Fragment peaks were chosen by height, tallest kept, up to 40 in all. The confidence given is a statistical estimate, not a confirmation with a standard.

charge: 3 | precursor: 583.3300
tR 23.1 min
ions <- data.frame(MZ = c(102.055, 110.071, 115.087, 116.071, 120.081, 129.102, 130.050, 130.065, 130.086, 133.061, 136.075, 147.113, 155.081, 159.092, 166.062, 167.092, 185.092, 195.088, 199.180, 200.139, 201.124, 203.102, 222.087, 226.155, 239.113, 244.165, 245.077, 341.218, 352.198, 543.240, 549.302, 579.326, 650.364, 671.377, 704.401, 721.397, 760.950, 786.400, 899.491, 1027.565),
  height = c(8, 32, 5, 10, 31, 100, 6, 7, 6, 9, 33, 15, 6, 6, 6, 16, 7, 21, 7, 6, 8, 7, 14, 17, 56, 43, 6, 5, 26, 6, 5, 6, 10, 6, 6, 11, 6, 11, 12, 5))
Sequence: THLINAAKLDEANLPK (0.99)
PTMs: none
Formula: C77H130N22O24
Share of listed intensity explained: 61%
Source protein: Tumor necrosis factor alpha-induced protein 3 (TNFAIP3, P21580)
Protein positions: 322-337
Species: Homo sapiens
Residues the ladder does not order: T1-H2, I4-N5, E11-L14
Peak identities: 102.06 is E immonium, 110.07 is H immonium, 129.10 is y1-H2O, 130.09 is y1-NH3, 147.11 is y1, 226.16 is y2-H2O, 239.11 is b2, 244.17 is y2, 341.22 is int(LIN), 352.20 is b3, 579.33 is b5, 650.36 is b6, 671.38 is y6, 721.40 is b7, 786.40 is y7, 899.49 is y8, 1027.57 is y9

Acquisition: The sample is from Homo sapiens. Conditions of this sample: strain: EBV-transformed B-lymphoblastoid cell line; material: cells; medium: RPMI with 10% fetal calf serum; extract: HLA-DQ bound peptides, anti-DQ affinity purification and acid elution; method: nano-LC C18, Q Exactive data-dependent acquisition, positive mode. Ions fragmented via HCD.